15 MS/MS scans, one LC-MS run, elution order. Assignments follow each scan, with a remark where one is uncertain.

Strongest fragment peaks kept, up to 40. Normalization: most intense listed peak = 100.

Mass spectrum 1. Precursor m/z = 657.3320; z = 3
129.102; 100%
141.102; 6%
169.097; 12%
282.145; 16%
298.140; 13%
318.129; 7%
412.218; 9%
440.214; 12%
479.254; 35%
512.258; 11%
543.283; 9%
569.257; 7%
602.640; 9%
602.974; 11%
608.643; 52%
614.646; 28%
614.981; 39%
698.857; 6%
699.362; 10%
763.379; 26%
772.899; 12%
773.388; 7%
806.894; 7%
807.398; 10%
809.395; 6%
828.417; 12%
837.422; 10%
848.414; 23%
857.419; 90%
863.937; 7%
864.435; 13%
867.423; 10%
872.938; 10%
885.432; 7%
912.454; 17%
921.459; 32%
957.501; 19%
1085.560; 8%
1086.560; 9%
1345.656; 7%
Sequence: KPS[-18.0106]IRNAHHC[+57.0215]LDWEPK
Confidence in the match: 10%
Next best: KPSIRNAHHC[+57.0215]LDWE[-18.0106]PK - 10%; KPSIRNAHHC[+57.0215]LD[-18.0106]WEPK - 10%; something else - 70%
The fragments leave the site open.
Measured neutral mass: 1968.974 Da
Fragment matches (top candidate):
129.102; 100% y1-H2O
141.102; 6% ?
169.097; 12% ?
282.145; 16% ?
298.140; 13% ?
318.129; 7% ?
412.218; 9% ?
440.214; 12% ?
479.254; 35% ?
512.258; 11% ?
543.283; 9% ?
569.257; 7% ?
602.640; 9% ?
602.974; 11% ?
608.643; 52% ?
614.646; 28% ?
614.981; 39% ?
698.857; 6% ?
699.362; 10% ?
763.379; 26% ?
772.899; 12% ?
773.388; 7% ?
806.894; 7% ?
807.398; 10% ?
809.395; 6% ?
828.417; 12% ?
837.422; 10% ?
848.414; 23% ?
857.419; 90% ?
863.937; 7% ?
864.435; 13% ?
867.423; 10% ?
872.938; 10% y14(2+)
885.432; 7% ?
912.454; 17% b15(2+)
921.459; 32% y15(2+)
957.501; 19% ?
1085.560; 8% ?
1086.560; 9% ?
1345.656; 7% ?

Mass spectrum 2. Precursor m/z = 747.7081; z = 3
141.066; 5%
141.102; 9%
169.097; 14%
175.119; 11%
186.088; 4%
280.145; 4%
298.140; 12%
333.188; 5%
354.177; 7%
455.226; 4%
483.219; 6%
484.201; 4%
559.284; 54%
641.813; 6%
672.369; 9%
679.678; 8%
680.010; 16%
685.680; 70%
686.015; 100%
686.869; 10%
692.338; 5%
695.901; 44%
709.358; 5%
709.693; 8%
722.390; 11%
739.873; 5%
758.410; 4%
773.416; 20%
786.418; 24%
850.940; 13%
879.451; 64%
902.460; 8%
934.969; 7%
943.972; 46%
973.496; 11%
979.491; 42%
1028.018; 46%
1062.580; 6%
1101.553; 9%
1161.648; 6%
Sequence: unassigned
Measured neutral mass: 2240.102 Da

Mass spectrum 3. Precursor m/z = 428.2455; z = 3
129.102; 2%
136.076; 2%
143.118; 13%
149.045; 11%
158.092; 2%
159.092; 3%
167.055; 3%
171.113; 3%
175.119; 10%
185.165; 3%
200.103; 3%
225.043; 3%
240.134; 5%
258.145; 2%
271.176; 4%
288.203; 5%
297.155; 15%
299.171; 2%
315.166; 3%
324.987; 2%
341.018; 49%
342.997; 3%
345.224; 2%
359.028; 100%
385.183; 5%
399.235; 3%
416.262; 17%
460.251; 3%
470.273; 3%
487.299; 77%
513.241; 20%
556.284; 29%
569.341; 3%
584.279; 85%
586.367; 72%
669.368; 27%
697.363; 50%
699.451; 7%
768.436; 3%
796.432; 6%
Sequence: [+42.0106]-RADAGAIVAQLR
Confidence in the match: 80%
Next best: something else - 20%
Measured neutral mass: 1281.715 Da
Fragment matches:
129.102; 2% ?
136.076; 2% ?
143.118; 13% int VA-CO
149.045; 11% ?
158.092; 2% y1-NH3
159.092; 3% ?
167.055; 3% ?
171.113; 3% int VA
175.119; 10% y1
185.165; 3% ?
200.103; 3% int AQ
225.043; 3% ?
240.134; 5% ?
258.145; 2% ?
271.176; 4% y2-NH3
288.203; 5% y2
297.155; 15% ?
299.171; 2% int VAQ
315.166; 3% ?
324.987; 2% ?
341.018; 49% ?
342.997; 3% ?
345.224; 2% ?
359.028; 100% ?
385.183; 5% b3
399.235; 3% y3-NH3
416.262; 17% y3
460.251; 3% ?
470.273; 3% y4-NH3
487.299; 77% y4
513.241; 20% b5
556.284; 29% a6
569.341; 3% y5-NH3
584.279; 85% b6
586.367; 72% y5
669.368; 27% a7
697.363; 50% b7
699.451; 7% y6
768.436; 3% a8
796.432; 6% b8

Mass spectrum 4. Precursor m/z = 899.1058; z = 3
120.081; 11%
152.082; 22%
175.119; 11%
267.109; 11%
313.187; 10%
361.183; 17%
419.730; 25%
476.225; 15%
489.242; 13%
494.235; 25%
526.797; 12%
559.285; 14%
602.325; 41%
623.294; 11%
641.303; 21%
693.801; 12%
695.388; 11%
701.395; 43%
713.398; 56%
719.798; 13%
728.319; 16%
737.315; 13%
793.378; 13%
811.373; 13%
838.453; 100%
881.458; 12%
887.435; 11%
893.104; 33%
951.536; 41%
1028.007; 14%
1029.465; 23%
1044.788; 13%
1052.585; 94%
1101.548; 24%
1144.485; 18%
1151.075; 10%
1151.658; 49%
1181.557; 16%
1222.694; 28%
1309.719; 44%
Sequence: [+42.0106]-HSQVFSTAEDNQSAVTIHVLQGER
Confidence in the match: 65%
Next best: something else - 35%
Measured neutral mass: 2694.296 Da
Fragment matches:
120.081; 11% imm F
152.082; 22% a1
175.119; 11% y1
267.109; 11% b2
313.187; 10% ?
361.183; 17% y3
419.730; 25% y7(2+)
476.225; 15% b4-H2O
489.242; 13% y4
494.235; 25% b4
526.797; 12% y9(2+)
559.285; 14% ?
602.325; 41% y5
623.294; 11% b5-H2O
641.303; 21% b5
693.801; 12% b12(2+)
695.388; 11% ?
701.395; 43% y6
713.398; 56% ?
719.798; 13% ?
728.319; 16% ?
737.315; 13% b13(2+)
793.378; 13% ?
811.373; 13% b7-H2O
838.453; 100% y7
881.458; 12% ?
887.435; 11% ?
893.104; 33% precursor-H2O(3+)
951.536; 41% y8
1028.007; 14% y19(2+)
1029.465; 23% b9
1044.788; 13% ?
1052.585; 94% y9
1101.548; 24% y20(2+)
1144.485; 18% b10
1151.075; 10% y21(2+)
1151.658; 49% y10
1181.557; 16% ?
1222.694; 28% y11
1309.719; 44% y12

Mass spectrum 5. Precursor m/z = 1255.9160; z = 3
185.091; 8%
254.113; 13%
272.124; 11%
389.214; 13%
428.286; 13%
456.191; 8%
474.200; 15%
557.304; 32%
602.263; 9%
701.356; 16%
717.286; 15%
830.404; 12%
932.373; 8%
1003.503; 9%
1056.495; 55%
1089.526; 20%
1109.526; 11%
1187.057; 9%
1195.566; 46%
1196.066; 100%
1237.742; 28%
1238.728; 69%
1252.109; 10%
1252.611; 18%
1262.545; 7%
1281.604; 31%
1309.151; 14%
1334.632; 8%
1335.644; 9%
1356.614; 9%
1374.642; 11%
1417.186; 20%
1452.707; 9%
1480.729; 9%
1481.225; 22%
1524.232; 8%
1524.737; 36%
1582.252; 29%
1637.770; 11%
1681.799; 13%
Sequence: no confident match
Measured neutral mass: 3764.726 Da

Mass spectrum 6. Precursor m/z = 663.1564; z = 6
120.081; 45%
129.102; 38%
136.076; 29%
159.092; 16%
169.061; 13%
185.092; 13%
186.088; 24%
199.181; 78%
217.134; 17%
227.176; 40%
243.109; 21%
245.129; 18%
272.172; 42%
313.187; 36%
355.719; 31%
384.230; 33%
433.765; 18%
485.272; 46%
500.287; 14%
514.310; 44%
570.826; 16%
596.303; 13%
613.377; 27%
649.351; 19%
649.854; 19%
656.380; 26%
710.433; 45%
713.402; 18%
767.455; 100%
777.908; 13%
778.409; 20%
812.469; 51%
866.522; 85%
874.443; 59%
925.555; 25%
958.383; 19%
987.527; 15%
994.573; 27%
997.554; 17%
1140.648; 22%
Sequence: IIFPSTSEVYGM[+15.9949]C[+57.0215]SDK[+42.0106]YFDEDHSNLIVGPVNKPR isolated at M+1
Confidence in the match: 50%
Next best: something else - 50%
Measured neutral mass: 3972.895 Da (M+1 peak)
Fragment matches:
120.081; 45% imm F
129.102; 38% ?
136.076; 29% imm Y
159.092; 16% ?
169.061; 13% ?
185.092; 13% int PS
186.088; 24% ?
199.181; 78% a2
217.134; 17% int FP-CO
227.176; 40% b2
243.109; 21% ?
245.129; 18% int FP
272.172; 42% y2
313.187; 36% ?
355.719; 31% y6(2+)
384.230; 33% y7(2+)
433.765; 18% y8(2+)
485.272; 46% ?
500.287; 14% ?
514.310; 44% y4
570.826; 16% ?
596.303; 13% ?
613.377; 27% y5
649.351; 19% ?
649.854; 19% ?
656.380; 26% ?
710.433; 45% y6
713.402; 18% ?
767.455; 100% y7
777.908; 13% ?
778.409; 20% ?
812.469; 51% ?
866.522; 85% y8
874.443; 59% ?
925.555; 25% ?
958.383; 19% ?
987.527; 15% ?
994.573; 27% ?
997.554; 17% ?
1140.648; 22% ?

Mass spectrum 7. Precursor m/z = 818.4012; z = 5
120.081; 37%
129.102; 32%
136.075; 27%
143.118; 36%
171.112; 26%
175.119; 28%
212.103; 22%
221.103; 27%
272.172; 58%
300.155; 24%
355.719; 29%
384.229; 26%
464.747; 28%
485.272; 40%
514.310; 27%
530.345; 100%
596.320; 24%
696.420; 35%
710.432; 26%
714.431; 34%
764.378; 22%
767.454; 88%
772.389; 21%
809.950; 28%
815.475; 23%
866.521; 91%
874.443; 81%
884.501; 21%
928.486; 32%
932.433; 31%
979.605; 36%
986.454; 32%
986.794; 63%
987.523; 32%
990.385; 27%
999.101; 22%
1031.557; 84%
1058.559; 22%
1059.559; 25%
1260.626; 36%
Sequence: RIIFPSTSEVYGM[+15.9949]C[+57.0215]SDKYFDEDHSNLIVGPVNKPR isolated at M+1
Confidence in the match: 85%
Next best: something else - 15%
Measured neutral mass: 4086.970 Da (M+1 peak)
Fragment matches:
120.081; 37% imm F
129.102; 32% ?
136.075; 27% imm Y
143.118; 36% ?
171.112; 26% ?
175.119; 28% y1
212.103; 22% ?
221.103; 27% ?
272.172; 58% y2
300.155; 24% ?
355.719; 29% y6(2+)
384.229; 26% y7(2+)
464.747; 28% ?
485.272; 40% ?
514.310; 27% y4
530.345; 100% b4
596.320; 24% ?
696.420; 35% b6-H2O
710.432; 26% y6
714.431; 34% b6
764.378; 22% ?
767.454; 88% y7
772.389; 21% ?
809.950; 28% ?
815.475; 23% b7
866.521; 91% y8
874.443; 81% ?
884.501; 21% b8-H2O
928.486; 32% ?
932.433; 31% ?
979.605; 36% y9
986.454; 32% y25(3+)
986.794; 63% y25(3+) M+1
987.523; 32% ?
990.385; 27% ?
999.101; 22% b25(3+)
1031.557; 84% b9
1058.559; 22% ?
1059.559; 25% ?
1260.626; 36% ?

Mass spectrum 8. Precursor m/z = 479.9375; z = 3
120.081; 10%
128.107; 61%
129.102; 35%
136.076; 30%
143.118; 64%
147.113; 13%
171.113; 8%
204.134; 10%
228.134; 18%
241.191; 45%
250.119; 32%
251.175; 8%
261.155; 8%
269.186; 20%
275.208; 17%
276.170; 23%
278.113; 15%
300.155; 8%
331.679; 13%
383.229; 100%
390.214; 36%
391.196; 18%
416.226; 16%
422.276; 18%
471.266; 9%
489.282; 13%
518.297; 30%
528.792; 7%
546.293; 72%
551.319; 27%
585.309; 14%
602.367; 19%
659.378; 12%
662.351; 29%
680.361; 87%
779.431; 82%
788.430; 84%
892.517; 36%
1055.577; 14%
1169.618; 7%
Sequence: [+42.0106]-LINYLVEEFKK
Confidence in the match: 90%
Error: -0.6 ppm
Measured neutral mass: 1436.791 Da
Fragment matches:
120.081; 10% imm F
128.107; 61% a1
129.102; 35% y1-H2O
136.076; 30% imm Y
143.118; 64% ?
147.113; 13% y1
171.113; 8% ?
204.134; 10% ?
228.134; 18% int IN
241.191; 45% a2
250.119; 32% int NY-CO
251.175; 8% b2-H2O
261.155; 8% ?
269.186; 20% b2
275.208; 17% y2
276.170; 23% int FK
278.113; 15% int NY
300.155; 8% ?
331.679; 13% y5-H2O(2+)
383.229; 100% b3
390.214; 36% y6(2+)
391.196; 18% int INY
416.226; 16% ?
422.276; 18% y3
471.266; 9% ?
489.282; 13% ?
518.297; 30% a4
528.792; 7% ?
546.293; 72% b4
551.319; 27% y4
585.309; 14% y9(2+)
602.367; 19% ?
659.378; 12% b5
662.351; 29% y5-H2O
680.361; 87% y5
779.431; 82% y6
788.430; 84% ?
892.517; 36% y7
1055.577; 14% y8
1169.618; 7% y9

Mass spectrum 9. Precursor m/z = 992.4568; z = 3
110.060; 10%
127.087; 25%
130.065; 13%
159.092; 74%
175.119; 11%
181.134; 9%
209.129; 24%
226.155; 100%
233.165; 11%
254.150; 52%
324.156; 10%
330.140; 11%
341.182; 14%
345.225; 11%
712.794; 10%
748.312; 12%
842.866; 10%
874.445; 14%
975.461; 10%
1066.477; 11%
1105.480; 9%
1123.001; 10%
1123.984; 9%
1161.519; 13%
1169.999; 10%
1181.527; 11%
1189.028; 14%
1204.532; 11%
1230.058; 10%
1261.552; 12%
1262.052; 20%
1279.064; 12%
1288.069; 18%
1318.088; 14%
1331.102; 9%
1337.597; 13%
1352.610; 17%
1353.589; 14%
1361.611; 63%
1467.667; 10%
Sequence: LEDIITEDN[+0.9840]EDIEAEMPKMRDDPAGK
Confidence in the match: 25%
Next best: LEDIITEDNEDIEAEMPKMRDDPAGK isolated at M+1 - 5%; something else - 70%
A deamidated peptide is hard to tell from a heavier isotope of the unmodified one.
Measured neutral mass: 2974.349 Da
Fragment matches (top candidate): no assignments

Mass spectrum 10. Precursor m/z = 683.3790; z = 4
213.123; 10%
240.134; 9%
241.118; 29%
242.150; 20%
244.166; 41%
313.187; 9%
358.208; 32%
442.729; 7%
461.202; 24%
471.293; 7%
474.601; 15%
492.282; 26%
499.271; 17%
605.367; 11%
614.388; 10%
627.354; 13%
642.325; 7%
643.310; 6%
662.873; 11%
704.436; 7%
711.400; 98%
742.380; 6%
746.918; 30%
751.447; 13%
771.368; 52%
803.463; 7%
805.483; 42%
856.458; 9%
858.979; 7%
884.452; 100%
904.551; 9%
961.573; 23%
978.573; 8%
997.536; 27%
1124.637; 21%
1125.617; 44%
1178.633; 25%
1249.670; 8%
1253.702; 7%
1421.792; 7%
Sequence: HLIC[+57.0215]DEILQLAPAGAFNLHGSLLPK isolated at M+3
Confidence in the match: 90%
Measured neutral mass: 2729.487 Da (M+3 peak)
Fragment matches:
213.123; 10% ?
240.134; 9% int APA
241.118; 29% ?
242.150; 20% ?
244.166; 41% y2
313.187; 9% int QLA
358.208; 32% ?
442.729; 7% ?
461.202; 24% ?
471.293; 7% ?
474.601; 15% y14(3+)
492.282; 26% ?
499.271; 17% ?
605.367; 11% ?
614.388; 10% y6
627.354; 13% y12(2+)
642.325; 7% ?
643.310; 6% ?
662.873; 11% y13(2+)
704.436; 7% ?
711.400; 98% y14(2+)
742.380; 6% ?
746.918; 30% y15(2+)
751.447; 13% y7
771.368; 52% ?
803.463; 7% y16(2+)
805.483; 42% ?
856.458; 9% ?
858.979; 7% y17-NH3(2+)
884.452; 100% ?
904.551; 9% ?
961.573; 23% ?
978.573; 8% y9
997.536; 27% ?
1124.637; 21% ?
1125.617; 44% ?
1178.633; 25% ?
1249.670; 8% ?
1253.702; 7% y12
1421.792; 7% y14

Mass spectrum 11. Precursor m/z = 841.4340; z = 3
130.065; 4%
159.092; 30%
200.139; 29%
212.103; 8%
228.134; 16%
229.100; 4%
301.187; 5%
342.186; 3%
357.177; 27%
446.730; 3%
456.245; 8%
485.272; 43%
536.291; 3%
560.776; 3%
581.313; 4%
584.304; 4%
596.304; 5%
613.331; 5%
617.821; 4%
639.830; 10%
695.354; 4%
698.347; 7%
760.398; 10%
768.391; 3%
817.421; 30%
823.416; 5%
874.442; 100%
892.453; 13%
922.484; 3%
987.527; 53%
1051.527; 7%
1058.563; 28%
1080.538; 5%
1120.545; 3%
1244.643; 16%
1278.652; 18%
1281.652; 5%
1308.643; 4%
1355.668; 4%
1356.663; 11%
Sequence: none found
Measured neutral mass: 2521.280 Da

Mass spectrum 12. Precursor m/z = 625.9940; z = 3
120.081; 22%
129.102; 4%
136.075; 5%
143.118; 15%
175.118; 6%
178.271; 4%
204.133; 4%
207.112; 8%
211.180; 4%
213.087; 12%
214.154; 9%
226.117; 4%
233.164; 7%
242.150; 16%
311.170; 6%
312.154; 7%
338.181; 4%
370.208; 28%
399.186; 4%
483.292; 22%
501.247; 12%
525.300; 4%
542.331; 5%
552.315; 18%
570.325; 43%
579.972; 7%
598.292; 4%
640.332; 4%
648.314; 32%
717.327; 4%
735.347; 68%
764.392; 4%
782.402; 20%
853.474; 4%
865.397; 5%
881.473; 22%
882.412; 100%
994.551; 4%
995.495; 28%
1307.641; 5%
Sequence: [+43.0058]-IAQLSPEVIFSFYYR
Confidence in the match: 80%
Next best: something else - 20%
Measured neutral mass: 1874.960 Da
Fragment matches:
120.081; 22% imm F
129.102; 4% a1
136.075; 5% imm Y
143.118; 15% ?
175.118; 6% y1
178.271; 4% ?
204.133; 4% ?
207.112; 8% ?
211.180; 4% ?
213.087; 12% ?
214.154; 9% int QL-CO
226.117; 4% ?
233.164; 7% ?
242.150; 16% int QL
311.170; 6% ?
312.154; 7% ?
338.181; 4% y2
370.208; 28% ?
399.186; 4% ?
483.292; 22% ?
501.247; 12% y3
525.300; 4% ?
542.331; 5% ?
552.315; 18% ?
570.325; 43% ?
579.972; 7% ?
598.292; 4% ?
640.332; 4% ?
648.314; 32% y4
717.327; 4% y5-H2O
735.347; 68% y5
764.392; 4% b7-H2O
782.402; 20% b7
853.474; 4% a8
865.397; 5% ?
881.473; 22% b8
882.412; 100% y6
994.551; 4% b9
995.495; 28% y7
1307.641; 5% ?

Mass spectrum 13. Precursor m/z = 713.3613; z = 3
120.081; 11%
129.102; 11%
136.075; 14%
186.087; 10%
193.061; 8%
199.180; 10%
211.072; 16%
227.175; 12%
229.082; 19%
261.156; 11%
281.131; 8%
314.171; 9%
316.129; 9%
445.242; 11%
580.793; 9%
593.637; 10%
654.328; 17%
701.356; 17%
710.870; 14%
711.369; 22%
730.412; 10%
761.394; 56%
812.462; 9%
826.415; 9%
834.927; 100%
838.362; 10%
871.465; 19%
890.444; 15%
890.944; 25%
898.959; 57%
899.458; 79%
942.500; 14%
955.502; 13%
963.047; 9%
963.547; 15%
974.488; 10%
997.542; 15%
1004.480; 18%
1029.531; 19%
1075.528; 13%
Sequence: [+42.0106]-EGLQFTLFRPFNWMGPR
Confidence in the match: 75%
Next best: something else - 25%
Measured neutral mass: 2137.062 Da
Fragment matches:
120.081; 11% imm F
129.102; 11% ?
136.075; 14% ?
186.087; 10% ?
193.061; 8% ?
199.180; 10% ?
211.072; 16% b2-H2O
227.175; 12% ?
229.082; 19% b2
261.156; 11% ?
281.131; 8% ?
314.171; 9% a3
316.129; 9% ?
445.242; 11% ?
580.793; 9% y9(2+)
593.637; 10% ?
654.328; 17% y10(2+)
701.356; 17% ?
710.870; 14% y11(2+)
711.369; 22% y11(2+) M+1
730.412; 10% ?
761.394; 56% y12(2+)
812.462; 9% ?
826.415; 9% y13-NH3(2+)
834.927; 100% y13(2+)
838.362; 10% ?
871.465; 19% ?
890.444; 15% y14-NH3(2+)
890.944; 25% y14-NH3(2+) M+1
898.959; 57% y14(2+)
899.458; 79% y14(2+) M+1
942.500; 14% ?
955.502; 13% y15(2+)
963.047; 9% ?
963.547; 15% ?
974.488; 10% ?
997.542; 15% ?
1004.480; 18% y8
1029.531; 19% ?
1075.528; 13% ?

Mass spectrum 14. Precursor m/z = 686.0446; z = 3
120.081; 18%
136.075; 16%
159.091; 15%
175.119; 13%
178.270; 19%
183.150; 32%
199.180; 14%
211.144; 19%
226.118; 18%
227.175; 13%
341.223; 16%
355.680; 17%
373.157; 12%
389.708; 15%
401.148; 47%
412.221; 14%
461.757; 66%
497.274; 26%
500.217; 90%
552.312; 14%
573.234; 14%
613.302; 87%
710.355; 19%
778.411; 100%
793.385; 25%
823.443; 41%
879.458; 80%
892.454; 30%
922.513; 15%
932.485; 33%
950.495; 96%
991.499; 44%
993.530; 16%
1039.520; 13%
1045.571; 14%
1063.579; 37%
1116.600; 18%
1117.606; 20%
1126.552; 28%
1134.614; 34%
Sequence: [+26.0157]-C[+57.0215]DVVLPLVAIATPIEYTR
Confidence in the match: 35%
Next best: something else - 65%
Measured neutral mass: 2055.112 Da
Fragment matches:
120.081; 18% ?
136.075; 16% imm Y
159.091; 15% ?
175.119; 13% y1
178.270; 19% ?
183.150; 32% int LP-CO
199.180; 14% ?
211.144; 19% int LP
226.118; 18% ?
227.175; 13% ?
341.223; 16% ?
355.680; 17% ?
373.157; 12% a3
389.708; 15% y6(2+)
401.148; 47% b3
412.221; 14% ?
461.757; 66% ?
497.274; 26% ?
500.217; 90% b4
552.312; 14% ?
573.234; 14% ?
613.302; 87% b5
710.355; 19% b6
778.411; 100% y6
793.385; 25% ?
823.443; 41% b7
879.458; 80% y7
892.454; 30% ?
922.513; 15% b8
932.485; 33% y8-H2O
950.495; 96% y8
991.499; 44% ?
993.530; 16% ?
1039.520; 13% ?
1045.571; 14% y9-H2O
1063.579; 37% y9
1116.600; 18% y10-H2O
1117.606; 20% y10-H2O M+1
1126.552; 28% ?
1134.614; 34% y10

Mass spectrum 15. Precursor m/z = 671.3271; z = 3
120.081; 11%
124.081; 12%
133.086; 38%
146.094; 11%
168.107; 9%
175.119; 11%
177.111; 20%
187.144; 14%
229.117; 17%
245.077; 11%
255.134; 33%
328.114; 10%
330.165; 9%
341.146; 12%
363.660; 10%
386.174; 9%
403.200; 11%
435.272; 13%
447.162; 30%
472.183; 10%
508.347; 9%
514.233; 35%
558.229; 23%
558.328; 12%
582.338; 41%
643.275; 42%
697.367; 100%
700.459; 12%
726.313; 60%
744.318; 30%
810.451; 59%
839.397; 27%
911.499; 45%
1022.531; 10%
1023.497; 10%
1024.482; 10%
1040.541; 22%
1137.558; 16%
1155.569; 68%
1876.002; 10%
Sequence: [+26.0157]-IDMQETIDETLDFFLR
Confidence in the match: 90%
Error: -0.7 ppm
Measured neutral mass: 2010.959 Da
Fragment matches:
120.081; 11% imm F
124.081; 12% ?
133.086; 38% ?
146.094; 11% ?
168.107; 9% ?
175.119; 11% y1
177.111; 20% ?
187.144; 14% ?
229.117; 17% int ID
245.077; 11% int DE
255.134; 33% b2
328.114; 10% ?
330.165; 9% int TID
341.146; 12% ?
363.660; 10% ?
386.174; 9% b3
403.200; 11% ?
435.272; 13% y3
447.162; 30% ?
472.183; 10% ?
508.347; 9% ?
514.233; 35% b4
558.229; 23% ?
558.328; 12% ?
582.338; 41% y4
643.275; 42% b5
697.367; 100% y5
700.459; 12% ?
726.313; 60% b6-H2O
744.318; 30% b6
810.451; 59% y6
839.397; 27% b7-H2O
911.499; 45% y7
1022.531; 10% y8-H2O
1023.497; 10% ?
1024.482; 10% ?
1040.541; 22% y8
1137.558; 16% y9-H2O
1155.569; 68% y9
1876.002; 10% ?

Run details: Protease: trypsin. What were the spectra measured on? Orbitrap Fusion Lumos.